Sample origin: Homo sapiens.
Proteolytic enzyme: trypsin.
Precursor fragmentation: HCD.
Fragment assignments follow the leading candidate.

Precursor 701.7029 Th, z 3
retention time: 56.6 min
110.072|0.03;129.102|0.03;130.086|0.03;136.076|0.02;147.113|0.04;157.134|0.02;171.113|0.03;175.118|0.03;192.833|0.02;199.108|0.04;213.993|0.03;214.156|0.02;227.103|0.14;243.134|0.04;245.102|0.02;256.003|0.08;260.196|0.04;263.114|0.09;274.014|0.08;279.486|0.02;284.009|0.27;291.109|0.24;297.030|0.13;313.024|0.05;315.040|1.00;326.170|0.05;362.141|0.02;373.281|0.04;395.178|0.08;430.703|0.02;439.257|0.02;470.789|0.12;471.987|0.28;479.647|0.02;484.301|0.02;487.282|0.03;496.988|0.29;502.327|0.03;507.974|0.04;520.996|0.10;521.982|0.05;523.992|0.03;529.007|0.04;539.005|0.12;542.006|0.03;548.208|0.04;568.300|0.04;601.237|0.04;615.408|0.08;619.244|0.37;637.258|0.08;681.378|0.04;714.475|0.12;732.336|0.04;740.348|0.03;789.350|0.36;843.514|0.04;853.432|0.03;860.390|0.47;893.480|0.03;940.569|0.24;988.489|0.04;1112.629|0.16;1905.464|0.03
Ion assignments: y1 (147.11), y2 (260.20), y3 (373.28), y4 (502.33), y5 (615.41), y6 (714.48), y7 (843.51), y8 (940.57), y8²⁺ (470.79), y10 (1112.63), b6 (637.26), y1-H2O (129.10), y1-NH3 (130.09), b2-H2O (291.11), b5-H2O (548.21), b6-H2O (619.24), b7-H2O (732.34), b8-H2O (789.35), b8-H2O²⁺ (395.18), b9-H2O (860.39), b9-H2O²⁺ (430.70), int LG (171.11), int PE-CO (199.11), int PE (227.10), int LE (243.13), int PEV (326.17), int PEVL (439.26), int PEVLE (568.30), int PEVLEI (681.38), immonium H (110.07)
Candidate peptides:
  [+42.0106]-HEAGEALGAIGDPEVLEILK - 99%
Modifications: acetylation on the N-terminus; Theoretical neutral mass: 2102.0896 Da; Precursor error: -1.3 ppm; Bond coverage: 10 of 19; From protein: Deoxyhypusine hydroxylase (DOHH, Q9BU89); Protein's organism: Homo sapiens; Neutral mass: 2102.087 Da; Order not shown by the fragments: H1-A6, L7-I10, G11-D12